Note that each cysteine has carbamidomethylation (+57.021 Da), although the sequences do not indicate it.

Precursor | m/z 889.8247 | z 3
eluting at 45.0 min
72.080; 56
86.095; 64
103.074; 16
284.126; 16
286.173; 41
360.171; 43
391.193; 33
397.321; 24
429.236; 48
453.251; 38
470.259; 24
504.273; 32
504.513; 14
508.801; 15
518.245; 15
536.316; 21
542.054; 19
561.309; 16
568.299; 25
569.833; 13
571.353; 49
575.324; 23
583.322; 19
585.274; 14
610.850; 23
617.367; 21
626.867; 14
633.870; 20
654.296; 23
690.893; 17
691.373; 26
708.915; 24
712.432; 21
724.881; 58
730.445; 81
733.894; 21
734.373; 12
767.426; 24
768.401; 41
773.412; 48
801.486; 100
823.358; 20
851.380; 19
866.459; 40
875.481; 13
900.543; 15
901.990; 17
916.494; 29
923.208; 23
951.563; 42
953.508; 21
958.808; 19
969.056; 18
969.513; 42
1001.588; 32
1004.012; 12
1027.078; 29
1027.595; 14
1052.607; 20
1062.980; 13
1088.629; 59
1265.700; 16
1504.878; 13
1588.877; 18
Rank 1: MGTLHGGLIATLVDSISTVALLLSER
Match confidence: 90%
Close rivals: n/a
Modifications: none | Formula: C117H203N31O37S | Calculated mass: 2666.4677 Da | Precursor error: -5.8 ppm | Explained intensity: 45% | Cleavages seen: 11 of 25 | Source protein: Acyl-coenzyme A thioesterase 13 (ACOT13, A0A3Q2HGG3) | Location: 86-111 | Protein's organism: Equus caballus | Neutral mass: 2666.452 Da | Residues whose order the peaks leave open: M1-G7, L8-L12, V13-S15, S24-R26
Assignments: 391.193: y3, 504.273: y4, 617.367: y5, 730.445: y6, 801.486: y7, 900.543: y8, 1001.588: y9, 1088.629: y10, 654.296: b7, 583.322: b12^2, 733.894: b15^2, 969.513: b20^2, 712.432: y6-18, 536.316: y10-17^2, 1027.595: y20-17^2, 724.881: b15-18^2, 875.481: b18-18^2, 286.173: internal IAT, 429.236: internal TLVD, 72.080: Imm-V, 86.095: Imm-L/I

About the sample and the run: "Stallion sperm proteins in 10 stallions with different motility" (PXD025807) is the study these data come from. Source species: Equus caballus. Digestion protease: trypsin. Dissociation method: CID.